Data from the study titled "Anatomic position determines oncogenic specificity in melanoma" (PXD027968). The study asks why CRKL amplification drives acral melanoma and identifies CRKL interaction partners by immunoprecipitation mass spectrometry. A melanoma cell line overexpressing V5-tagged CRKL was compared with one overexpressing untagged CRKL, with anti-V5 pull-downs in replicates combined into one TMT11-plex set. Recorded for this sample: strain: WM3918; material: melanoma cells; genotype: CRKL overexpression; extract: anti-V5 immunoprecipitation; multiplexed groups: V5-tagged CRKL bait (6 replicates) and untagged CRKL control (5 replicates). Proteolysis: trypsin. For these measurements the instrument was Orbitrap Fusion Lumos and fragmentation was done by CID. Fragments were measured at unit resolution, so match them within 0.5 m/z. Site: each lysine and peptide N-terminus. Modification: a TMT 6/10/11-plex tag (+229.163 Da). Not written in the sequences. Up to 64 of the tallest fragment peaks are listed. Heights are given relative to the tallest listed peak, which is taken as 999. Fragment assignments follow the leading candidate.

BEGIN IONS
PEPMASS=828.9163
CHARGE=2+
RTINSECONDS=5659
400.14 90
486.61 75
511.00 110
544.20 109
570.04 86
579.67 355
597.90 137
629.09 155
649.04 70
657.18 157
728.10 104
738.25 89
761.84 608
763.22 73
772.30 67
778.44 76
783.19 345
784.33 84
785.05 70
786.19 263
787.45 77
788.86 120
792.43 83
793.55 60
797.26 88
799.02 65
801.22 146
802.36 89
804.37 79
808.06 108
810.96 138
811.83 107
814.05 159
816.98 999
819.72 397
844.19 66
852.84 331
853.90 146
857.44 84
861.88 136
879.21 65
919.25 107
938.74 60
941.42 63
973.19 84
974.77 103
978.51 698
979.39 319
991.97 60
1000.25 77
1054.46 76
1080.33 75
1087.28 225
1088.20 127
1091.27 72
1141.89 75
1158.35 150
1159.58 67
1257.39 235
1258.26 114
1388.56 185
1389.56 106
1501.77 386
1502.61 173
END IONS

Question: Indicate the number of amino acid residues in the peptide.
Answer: Its length is 12 residues.

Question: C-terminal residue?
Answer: H (histidine).

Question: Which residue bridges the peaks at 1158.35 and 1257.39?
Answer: The separation is 99.04, consistent with valine (V) at residue mass 99.07.

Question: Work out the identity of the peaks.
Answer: 400.14 [y3] | 570.04 [y5] | 657.18 [b4] | 786.19 [b5] | 819.72 [precursor-H2O++] | 1000.25 [y8] | 1087.28 [b7] | 1088.20 [b7 iso1] | 1158.35 [b8] | 1257.39 [b9] | 1258.26 [b9 iso1] | 1388.56 [b10] | 1389.56 [b10 iso1] | 1501.77 [b11] | 1502.61 [b11 iso1]

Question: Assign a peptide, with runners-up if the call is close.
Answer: ALQDEWDAVMLH
Est. probability: 0.99
Other candidates: none close